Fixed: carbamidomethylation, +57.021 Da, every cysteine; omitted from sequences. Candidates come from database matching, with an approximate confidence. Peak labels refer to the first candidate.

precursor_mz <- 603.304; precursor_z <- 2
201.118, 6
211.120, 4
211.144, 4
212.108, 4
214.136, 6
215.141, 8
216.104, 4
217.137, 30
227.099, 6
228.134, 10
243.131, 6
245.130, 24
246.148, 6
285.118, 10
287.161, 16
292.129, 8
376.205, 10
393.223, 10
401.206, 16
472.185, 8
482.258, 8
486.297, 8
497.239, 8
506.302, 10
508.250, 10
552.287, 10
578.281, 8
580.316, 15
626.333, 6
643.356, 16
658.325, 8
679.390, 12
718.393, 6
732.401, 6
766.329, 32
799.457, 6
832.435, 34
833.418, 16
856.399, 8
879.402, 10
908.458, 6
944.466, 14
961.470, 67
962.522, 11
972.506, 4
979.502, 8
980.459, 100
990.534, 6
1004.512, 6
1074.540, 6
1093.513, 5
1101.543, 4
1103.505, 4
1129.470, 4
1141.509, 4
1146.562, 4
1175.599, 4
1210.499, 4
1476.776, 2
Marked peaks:
m/z 217.14: a2
m/z 245.13: b2
m/z 376.21: y3-NH3
m/z 393.22: y3
m/z 506.30: y4
m/z 718.39: y6
m/z 832.44: y7
m/z 944.47: y8-NH3
m/z 961.47: y8
m/z 1074.54: y9
Putative peptide: MLENDPIFAR
Match confidence: 0.99
Modified residues: none
Chemical formula: C53H84N14O16S
Matched intensity: 30%
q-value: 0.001
Precursor neutral mass: 1204.593 Da
Residues the ladder does not order: D5-P6, F8-R10

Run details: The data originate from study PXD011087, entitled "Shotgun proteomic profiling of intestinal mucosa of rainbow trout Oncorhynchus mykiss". Sample source (organism): Oncorhynchus mykiss. The proteins underwent trypsin digestion. Spectra from TripleTOF 5600.